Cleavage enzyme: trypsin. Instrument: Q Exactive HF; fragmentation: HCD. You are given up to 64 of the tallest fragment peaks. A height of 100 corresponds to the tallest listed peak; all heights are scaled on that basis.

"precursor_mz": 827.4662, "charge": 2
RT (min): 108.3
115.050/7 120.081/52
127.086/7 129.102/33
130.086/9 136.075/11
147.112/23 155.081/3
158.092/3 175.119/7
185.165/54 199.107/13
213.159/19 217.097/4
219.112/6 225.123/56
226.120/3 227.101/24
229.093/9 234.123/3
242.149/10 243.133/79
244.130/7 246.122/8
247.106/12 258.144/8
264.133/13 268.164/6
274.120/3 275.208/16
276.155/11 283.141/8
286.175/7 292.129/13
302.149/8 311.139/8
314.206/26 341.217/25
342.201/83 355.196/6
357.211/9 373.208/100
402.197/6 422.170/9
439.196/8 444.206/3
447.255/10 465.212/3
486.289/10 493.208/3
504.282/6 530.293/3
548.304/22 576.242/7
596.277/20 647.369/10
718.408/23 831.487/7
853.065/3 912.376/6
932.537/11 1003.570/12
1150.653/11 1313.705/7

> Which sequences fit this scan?
VIQYFATIAVTGDKK [99%]

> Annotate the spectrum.
immonium F (120.08), y1-H2O (129.10), y1-NH3 (130.09), immonium Y (136.08), y1 (147.11), a2 (185.17), b2 (213.16), internal FA (219.11), internal IQ (242.15), internal DK (244.13), internal VTG (258.14), internal QY-CO (264.13), internal ATI-H2O (268.16), y2 (275.21), internal YF-CO (283.14), internal ATI (286.18), internal QY (292.13), internal YF (311.14), b3 (341.22), internal ATIA (357.21), y3-NH3 (373.21), internal TGDK (402.20), internal QYF (439.20), y4 (447.26), b4 (504.28), y5-H2O (530.29), y5 (548.30), y6 (647.37), y7 (718.41), y8 (831.49), y9 (932.54), y10 (1003.57), y11 (1150.65), y12 (1313.71)

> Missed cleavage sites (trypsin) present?
1, on the C-terminal side of K14.

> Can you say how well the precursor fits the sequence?
Calc. m/z 827.4642, error +2.5 ppm.

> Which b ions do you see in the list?
b2, b3 and b4.

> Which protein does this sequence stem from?
Myosin-2 (Myh2, G3UW82), residues 192 to 206 (shared; other genes: 3).